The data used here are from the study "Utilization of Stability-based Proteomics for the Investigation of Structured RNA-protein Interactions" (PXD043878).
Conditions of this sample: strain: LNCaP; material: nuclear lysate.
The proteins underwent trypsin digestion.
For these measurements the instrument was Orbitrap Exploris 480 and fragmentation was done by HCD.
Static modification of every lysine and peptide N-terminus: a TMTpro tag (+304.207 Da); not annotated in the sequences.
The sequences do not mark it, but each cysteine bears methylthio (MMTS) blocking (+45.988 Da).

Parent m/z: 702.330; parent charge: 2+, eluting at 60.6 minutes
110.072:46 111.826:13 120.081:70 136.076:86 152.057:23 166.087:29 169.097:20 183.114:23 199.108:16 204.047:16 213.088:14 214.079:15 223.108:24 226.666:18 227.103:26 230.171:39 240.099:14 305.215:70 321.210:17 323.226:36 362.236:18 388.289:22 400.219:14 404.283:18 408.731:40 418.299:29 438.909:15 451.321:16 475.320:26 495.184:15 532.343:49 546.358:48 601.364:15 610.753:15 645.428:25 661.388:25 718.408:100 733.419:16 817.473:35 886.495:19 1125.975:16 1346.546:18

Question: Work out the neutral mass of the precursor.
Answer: Taking the proton mass 1.00728 off the m/z and then multiplying by 2 gives 1402.645 Da.

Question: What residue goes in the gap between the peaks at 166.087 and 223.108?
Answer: The peaks are 57.021 apart, matching glycine (G) with residue mass 57.021.

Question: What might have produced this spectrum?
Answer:
1. LQVEGGGCSGF (prob. 0.99)

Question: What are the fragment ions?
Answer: 166.087 is y1, 223.108 is y2, 418.299 is b1, 546.358 is b2, 645.428 is b3, 120.081 is immonium F, 305.215 is tag ion

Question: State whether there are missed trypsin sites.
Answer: The peptide contains none.

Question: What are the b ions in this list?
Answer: b1, b2 and b3.